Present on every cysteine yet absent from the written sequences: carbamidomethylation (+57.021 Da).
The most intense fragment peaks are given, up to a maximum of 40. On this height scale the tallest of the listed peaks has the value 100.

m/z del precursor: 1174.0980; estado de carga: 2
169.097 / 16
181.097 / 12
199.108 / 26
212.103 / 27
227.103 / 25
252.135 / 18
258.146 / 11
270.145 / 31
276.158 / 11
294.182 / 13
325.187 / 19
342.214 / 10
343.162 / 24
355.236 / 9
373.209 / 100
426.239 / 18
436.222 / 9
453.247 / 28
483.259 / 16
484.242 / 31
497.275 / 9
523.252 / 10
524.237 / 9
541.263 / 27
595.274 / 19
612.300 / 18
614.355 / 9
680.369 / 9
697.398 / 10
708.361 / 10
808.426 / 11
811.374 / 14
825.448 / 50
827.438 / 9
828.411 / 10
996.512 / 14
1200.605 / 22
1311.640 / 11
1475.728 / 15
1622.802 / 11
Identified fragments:
- y2, 276.158
- y3, 373.209
- y5, 614.355
- y7, 825.448
- y9, 996.512
- y11, 1200.605
- y13, 1475.728
- y14, 1622.802
- b2, 169.097
- b3, 270.145
- b5, 497.275
- b6, 612.300
- y2-H2O, 258.146
- y4-H2O, 483.259
- y4-NH3, 484.242
- y7-NH3, 808.426
- y12-NH3, 1311.640
- b3-H2O, 252.135
- b6-NH3, 595.274
- b7-NH3, 708.361
- PT-H2O internal, 181.097
- PT internal, 199.108
- NP internal, 212.103
- PE internal, 227.103
- PNL internal, 325.187
- LND internal, 343.162
- PTLN internal, 426.239
- PNLQ internal, 453.247
- PTLND internal, 541.263
Peptide matches:
1) APTLNDLFFQGFGNPNLQPEK (firm, 99%)
PTMs: none
Formula: C108H159N27O32
Calculated mass: 2346.1644 Da
Precursor error: +7.2 ppm
Intensity explained: 85%
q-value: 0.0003
Source protein: Putative Vitamin B12 transporter BtuB (NITMOv2_1830, A0A0K2GBC1)
Position in protein: 458-478
Taxon: Nitrospira moscoviensis
Residues the ladder does not order: A1-P2, L4-N5, F9-Q10, G11-F12, G13-N14, P15-N16, L17-Q18, E20-K21

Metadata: organism=Nitrospira moscoviensis. Recorded for this sample: strain: M-1; genome: NZ_CP011801.1; material: cells; medium: NOB mineral salts medium with nitrite; setting: membrane bioreactor, steady state; extract: membrane protein fraction (DDM solubilised). The protein sample was treated with trypsin for digestion. The spectra were recorded on Q Exactive.